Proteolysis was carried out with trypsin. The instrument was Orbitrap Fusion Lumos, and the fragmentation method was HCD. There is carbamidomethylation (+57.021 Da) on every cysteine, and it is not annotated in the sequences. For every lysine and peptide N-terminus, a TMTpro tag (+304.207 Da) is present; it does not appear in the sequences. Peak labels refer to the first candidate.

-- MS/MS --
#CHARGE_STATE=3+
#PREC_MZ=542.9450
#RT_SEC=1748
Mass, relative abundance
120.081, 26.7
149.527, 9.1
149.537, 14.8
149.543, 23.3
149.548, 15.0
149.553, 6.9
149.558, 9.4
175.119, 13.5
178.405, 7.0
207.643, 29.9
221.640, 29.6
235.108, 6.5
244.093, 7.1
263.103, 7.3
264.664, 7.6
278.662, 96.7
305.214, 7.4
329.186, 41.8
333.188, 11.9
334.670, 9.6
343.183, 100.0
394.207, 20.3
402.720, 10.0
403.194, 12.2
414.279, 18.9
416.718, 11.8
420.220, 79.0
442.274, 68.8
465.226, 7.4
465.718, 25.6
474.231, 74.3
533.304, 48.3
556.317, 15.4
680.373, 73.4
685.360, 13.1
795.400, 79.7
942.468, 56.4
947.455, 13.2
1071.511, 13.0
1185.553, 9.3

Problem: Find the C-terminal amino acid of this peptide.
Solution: Arginine (R)

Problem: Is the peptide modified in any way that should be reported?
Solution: No, none.

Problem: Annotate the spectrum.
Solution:
343.183,b3(2+)
278.662,b2(2+)
795.400,y7
420.220,y4
474.231,b5(2+)
680.373,y6
442.274,b1
942.468,y8
533.304,y5
221.640,b1(2+)
120.081,immonium F
465.718,b5-NH3(2+)
414.279,a1
556.317,b2
175.119,y1
947.455,b5
685.360,b3
1071.511,y9
403.194,y4-NH3
333.188,y3
416.718,b4(2+)
334.670,b3-NH3(2+)
1185.553,y10
305.214,cleaved tag
465.226,b5-H2O(2+)
263.103,int. FD
244.093,int. NE
235.108,int. FD-CO

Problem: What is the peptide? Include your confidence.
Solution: {"HNEFDFISGTR": 0.99}

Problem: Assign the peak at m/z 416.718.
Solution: Peak m/z 416.718 -> b4(2+): the first 4 residues (HNEF), charge 2+.

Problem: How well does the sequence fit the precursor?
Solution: The calculated m/z is 542.9447, so the error is +0.6 ppm.

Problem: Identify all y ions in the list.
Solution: y1, y3, y4, y5, y6, y7, y8, y9 and y10.